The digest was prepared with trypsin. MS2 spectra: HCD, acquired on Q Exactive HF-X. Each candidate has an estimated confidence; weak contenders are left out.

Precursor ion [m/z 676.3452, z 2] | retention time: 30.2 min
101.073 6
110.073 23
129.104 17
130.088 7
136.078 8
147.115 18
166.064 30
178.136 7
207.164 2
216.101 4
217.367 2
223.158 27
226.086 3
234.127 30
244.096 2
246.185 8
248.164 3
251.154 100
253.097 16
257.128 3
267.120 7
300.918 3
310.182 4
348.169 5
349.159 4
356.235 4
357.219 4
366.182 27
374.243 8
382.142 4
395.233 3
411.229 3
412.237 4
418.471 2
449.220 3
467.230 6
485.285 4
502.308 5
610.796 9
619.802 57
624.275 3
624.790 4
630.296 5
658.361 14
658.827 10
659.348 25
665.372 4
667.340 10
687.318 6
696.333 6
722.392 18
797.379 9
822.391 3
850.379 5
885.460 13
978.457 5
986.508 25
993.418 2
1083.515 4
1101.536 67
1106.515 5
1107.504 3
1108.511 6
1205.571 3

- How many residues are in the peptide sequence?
  11 residues in total.

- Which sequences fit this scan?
  LHDTYGYQQVK (0.99)

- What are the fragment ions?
  147.115 (y1) | 246.185 (y2) | 374.243 (y3) | 502.308 (y4) | 665.372 (y5) | 722.392 (y6) | 885.460 (y7) | 986.508 (y8) | 1101.536 (y9) | 619.802 (y10++) | 251.154 (b2) | 366.182 (b3) | 467.230 (b4) | 630.296 (b5) | 687.318 (b6) | 850.379 (b7) | 1106.515 (b9) | 1205.571 (b10) | 129.104 (y1-H2O) | 130.088 (y1-NH3) | 356.235 (y3-H2O) | 357.219 (y3-NH3) | 1083.515 (y9-H2O) | 610.796 (y10-H2O++) | 348.169 (b3-H2O) | 449.220 (b4-H2O) | 223.158 (a2) | 822.391 (a7) | 667.340 (p-H2O++) | 253.097 (int HD) | 257.128 (int QQ) | 101.073 (Q immonium) | 110.073 (H immonium) | 136.078 (Y immonium)